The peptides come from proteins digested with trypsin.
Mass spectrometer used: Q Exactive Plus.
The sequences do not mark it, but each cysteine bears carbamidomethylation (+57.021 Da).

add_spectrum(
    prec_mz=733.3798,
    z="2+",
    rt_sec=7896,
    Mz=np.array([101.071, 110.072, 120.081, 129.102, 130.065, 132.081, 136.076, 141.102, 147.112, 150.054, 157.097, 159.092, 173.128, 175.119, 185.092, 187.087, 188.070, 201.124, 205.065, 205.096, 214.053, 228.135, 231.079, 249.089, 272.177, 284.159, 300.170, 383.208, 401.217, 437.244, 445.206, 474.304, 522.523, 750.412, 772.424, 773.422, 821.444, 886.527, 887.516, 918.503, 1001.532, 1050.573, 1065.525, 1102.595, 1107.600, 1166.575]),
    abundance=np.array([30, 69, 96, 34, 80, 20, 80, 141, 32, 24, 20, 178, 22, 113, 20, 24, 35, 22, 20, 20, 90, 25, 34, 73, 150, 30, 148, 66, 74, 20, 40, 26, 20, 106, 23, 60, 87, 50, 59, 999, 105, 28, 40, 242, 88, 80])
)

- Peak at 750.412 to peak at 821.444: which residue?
  The gap is 71.032, which matches alanine (A), residue mass 71.037.

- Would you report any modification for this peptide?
  Yep: oxidation on M4.

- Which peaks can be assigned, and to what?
  175.119 is y1 +R, 474.304 is y4 +VSL, 750.412 is y6 +FE, 821.444 is y7 +A, 918.503 is y8 +P, 1065.525 is y9 +M[Oxidation], 1166.575 is y10 +T, 300.170 is b2 +LW, 401.217 is b3 +T, 1001.532 is y9-CH4SO, 383.208 is b3-H2O, 272.177 is a2, 173.128 is internal SL-CO, 201.124 is internal SL, 231.079 is internal TM[Oxidation]-H2O, 249.089 is internal TM[Oxidation], 445.206 is internal PAFE, 120.081 is imm F, 159.092 is imm W

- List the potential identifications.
  LWTM[Oxidation]PAFEVSLR
Certainty: 0.99

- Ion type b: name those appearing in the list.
  b2 and b3.

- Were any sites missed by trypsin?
  Zero.

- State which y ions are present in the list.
  y1, y4, y6, y7, y8, y9 and y10.